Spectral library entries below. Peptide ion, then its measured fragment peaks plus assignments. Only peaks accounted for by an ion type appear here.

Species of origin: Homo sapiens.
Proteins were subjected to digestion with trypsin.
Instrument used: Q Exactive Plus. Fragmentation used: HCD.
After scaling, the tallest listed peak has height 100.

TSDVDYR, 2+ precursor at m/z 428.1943
#1 (136.076 8) Imm-Y
#2 (158.093 4) y1-NH3
#3 (161.092 50) a2
#4 (171.077 8) b2-H2O
#5 (175.072 4) int. SD-CO
#6 (175.119 11) y1
#7 (187.108 5) int. DV-CO
#8 (189.087 21) b2
#9 (203.067 6) int. SD
#10 (215.104 3) int. DV
#11 (286.104 12) b3-H2O
#12 (304.113 5) b3
#13 (321.157 4) y2-NH3
#14 (330.132 5) int. DVD
#15 (338.183 100) y2
#16 (436.183 5) y3-NH3
#17 (453.208 21) y3
#18 (552.281 23) y4
#19 (667.305 55) y5
#20 (736.328 3) y6-H2O
#21 (754.339 34) y6
How sure: 99%

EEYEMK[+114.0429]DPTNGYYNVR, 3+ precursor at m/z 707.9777
#1 (175.120 17) y1
#2 (213.087 19) int. DP
#3 (231.097 50) a2
#4 (241.081 28) b2-H2O
#5 (259.092 40) b2
#6 (265.118 16) int. EY-CO
#7 (293.114 46) int. EY
#8 (358.174 26) int. K[+114.0429]D
#9 (374.186 10) int. MK[+114.0429]
#10 (388.235 14) y3
#11 (404.143 21) b3-H2O
#12 (489.216 19) int. MK[+114.0429]D
#13 (533.186 17) b4-H2O
#14 (542.266 16) y9²⁺
#15 (551.294 47) y4
#16 (556.271 9) int. K[+114.0429]DPT
#17 (714.359 23) y5
#18 (771.380 63) y6
#19 (868.401 11) y7-NH3
#20 (885.424 69) y7
#21 (986.467 20) y8
#22 (1021.400 8) b7-H2O
#23 (1065.514 13) y9-H2O
#24 (1066.497 20) y9-NH3
#25 (1083.526 100) y9
#26 (1198.556 34) y10
How sure: 99%

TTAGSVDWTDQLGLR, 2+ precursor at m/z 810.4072
#1 (159.092 5) Imm-W
#2 (159.112 4) int. SV-CO
#3 (169.098 3) int. SV-H2O
#4 (173.093 5) int. TA
#5 (175.108 24) a2
#6 (185.092 51) b2-H2O
#7 (187.109 3) int. SV
#8 (198.088 5) int. AGS-H2O
#9 (203.103 23) b2
#10 (212.103 8) int. TAG-H2O
#11 (216.097 11) int. AGS
#12 (230.115 7) int. TAG
#13 (256.130 28) b3-H2O
#14 (288.206 3) y2
#15 (313.152 5) b4-H2O
#16 (317.147 3) int. TAGS
#17 (331.163 5) b4
#18 (345.225 21) y3
#19 (359.156 4) int. GSVD
#20 (400.183 14) b5-H2O
#21 (403.161 3) int. DWT
#22 (458.308 8) y4
#23 (499.253 8) b6-H2O
#24 (569.342 4) y5-NH3
#25 (586.369 29) y5
#26 (632.291 3) b7
#27 (701.396 22) y6
#28 (802.443 54) y7
#29 (971.505 3) y8-NH3
#30 (988.522 61) y8
#31 (1086.534 4) y9-NH3
#32 (1103.550 100) y9
#33 (1202.620 35) y10
#34 (1289.650 21) y11
#35 (1329.655 4) y12-NH3
#36 (1346.673 38) y12
#37 (1417.713 29) y13
#38 (1418.713 31) y13 13C
How sure: 99%

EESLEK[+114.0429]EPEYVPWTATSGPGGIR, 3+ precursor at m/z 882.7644
#1 (227.103 14) int. EP
#2 (231.096 9) a2
#3 (256.145 24) int. PW-CO
#4 (259.091 7) b2
#5 (284.138 31) int. PW
#6 (328.113 6) b3-H2O
#7 (346.122 7) b3
#8 (367.174 7) int. PWT-H2O
#9 (372.188 12) int. EK[+114.0429]
#10 (385.185 11) int. PWT
#11 (390.163 10) int. PEY
#12 (441.195 9) b4-H2O
#13 (489.232 7) int. PEYV
#14 (499.295 10) y5
#15 (501.227 7) int. EK[+114.0429]E
#16 (556.323 23) y6
#17 (570.237 6) b5-H2O
#18 (588.255 7) b5
#19 (591.306 17) y12-H2O²⁺
#20 (600.315 28) y12²⁺
#21 (643.354 24) y7
#22 (744.401 32) y8
#23 (812.372 5) b6-H2O
#24 (815.438 42) y9
#25 (830.385 6) b6
#26 (916.485 62) y10
#27 (959.425 10) b7
#28 (1102.562 21) y11
#29 (1167.530 5) b9-H2O
#30 (1181.599 6) y12-H2O
#31 (1182.601 9) y12-NH3
#32 (1185.523 7) b9
#33 (1199.620 100) y12
#34 (1348.579 8) b10
#35 (1430.651 6) b11-NH3
#36 (1447.677 13) b11
How sure: 99%